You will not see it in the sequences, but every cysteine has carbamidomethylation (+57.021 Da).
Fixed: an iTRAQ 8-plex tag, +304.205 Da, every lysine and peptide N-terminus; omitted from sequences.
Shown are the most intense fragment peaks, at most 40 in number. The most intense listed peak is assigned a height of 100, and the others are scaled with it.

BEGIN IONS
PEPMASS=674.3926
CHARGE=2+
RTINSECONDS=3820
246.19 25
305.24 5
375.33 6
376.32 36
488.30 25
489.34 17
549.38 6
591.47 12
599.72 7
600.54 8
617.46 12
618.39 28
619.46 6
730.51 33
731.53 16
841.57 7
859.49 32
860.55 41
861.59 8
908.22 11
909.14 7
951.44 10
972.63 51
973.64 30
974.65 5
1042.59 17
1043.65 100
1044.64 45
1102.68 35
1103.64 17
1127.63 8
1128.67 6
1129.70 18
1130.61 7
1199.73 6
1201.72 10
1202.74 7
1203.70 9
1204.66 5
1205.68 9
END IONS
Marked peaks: {"246.19": "y2", "375.33": "y3", "488.30": "y4", "617.46": "y5", "730.51": "y6", "859.49": "y7", "972.63": "y8", "376.32": "b1", "489.34": "b2", "618.39": "b3", "731.53": "b4", "860.55": "b5", "973.64": "b6", "1102.68": "b7", "841.57": "y7-H2O", "600.54": "b3-H2O", "619.46": "b3 13C", "861.59": "b5 13C", "974.65": "b6 13C", "1103.64": "b7 13C"}
Best match: ALELELEAR
Conf.: 99%
PTMs: only the fixed ones | Formula: C52[13C]7H102N15[15N]O19 | Monoisotopic mass: 1346.7712 Da | Bonds covered: 7 of 8 | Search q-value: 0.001 | Measured neutral mass: 1346.771 Da | Stretches of unproven order: A8-R9

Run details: Sampled organism(s): Rattus rattus. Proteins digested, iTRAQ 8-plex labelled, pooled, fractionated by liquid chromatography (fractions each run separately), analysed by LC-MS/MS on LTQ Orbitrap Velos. Recorded for this sample: material: INS-1E insulinoma cells; strain: INS-1E. Protease for the digest: trypsin. Instrument and fragmentation method: LTQ Orbitrap Velos, CID. Fragment tolerance: 0.5 m/z.